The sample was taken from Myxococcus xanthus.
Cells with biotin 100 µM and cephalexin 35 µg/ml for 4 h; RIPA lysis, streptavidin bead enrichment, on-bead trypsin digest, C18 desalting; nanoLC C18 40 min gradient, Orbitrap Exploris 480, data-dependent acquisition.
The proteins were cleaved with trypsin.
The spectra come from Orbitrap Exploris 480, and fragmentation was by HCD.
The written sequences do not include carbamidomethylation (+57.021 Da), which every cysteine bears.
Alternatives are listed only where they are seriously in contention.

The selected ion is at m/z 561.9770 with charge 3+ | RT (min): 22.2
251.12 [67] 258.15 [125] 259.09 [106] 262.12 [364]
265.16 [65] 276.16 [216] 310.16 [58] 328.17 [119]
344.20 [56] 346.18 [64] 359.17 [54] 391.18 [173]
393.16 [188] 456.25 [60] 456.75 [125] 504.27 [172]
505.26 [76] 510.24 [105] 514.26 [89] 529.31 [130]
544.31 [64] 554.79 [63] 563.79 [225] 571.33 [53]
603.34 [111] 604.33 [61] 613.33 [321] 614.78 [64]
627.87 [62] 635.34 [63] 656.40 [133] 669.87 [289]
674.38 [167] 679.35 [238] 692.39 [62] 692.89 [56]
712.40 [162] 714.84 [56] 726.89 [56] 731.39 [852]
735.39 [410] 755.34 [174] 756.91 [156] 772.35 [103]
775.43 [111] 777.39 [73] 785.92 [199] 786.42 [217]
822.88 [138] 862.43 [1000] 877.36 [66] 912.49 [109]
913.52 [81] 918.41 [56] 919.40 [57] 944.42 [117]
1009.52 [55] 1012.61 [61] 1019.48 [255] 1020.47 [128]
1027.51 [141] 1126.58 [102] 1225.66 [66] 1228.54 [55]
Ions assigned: 674.38: y5, 775.43: y6, 912.49: y7, 456.75: y7 2+, 1027.51: y8, 514.26: y8 2+, 1126.58: y9, 563.79: y9 2+, 1225.66: y10, 613.33: y10 2+, 669.87: y11 2+, 735.39: y12 2+, 785.92: y13 2+, 346.18: b3, 554.79: y9-H2O 2+, 604.33: y10-H2O 2+, 328.17: b3-H2O, 344.20: int MLV, 786.42: y13 2+ isotope
Leading candidate: LTMLVVDHTEEKLR
Assignment confidence: 99%
Mods: none
Calculated mass: 1682.9025 Da
Backbone bonds with an ion: 9 of 13
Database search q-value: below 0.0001
Looks chimeric with: NFMGAVIDEK, charge 2, m/z 562.27; its peaks: 262.12: b2, 276.16: y2, 391.18: y3, 393.16: b3, 504.27: y4, 731.39: y7, 862.43: y8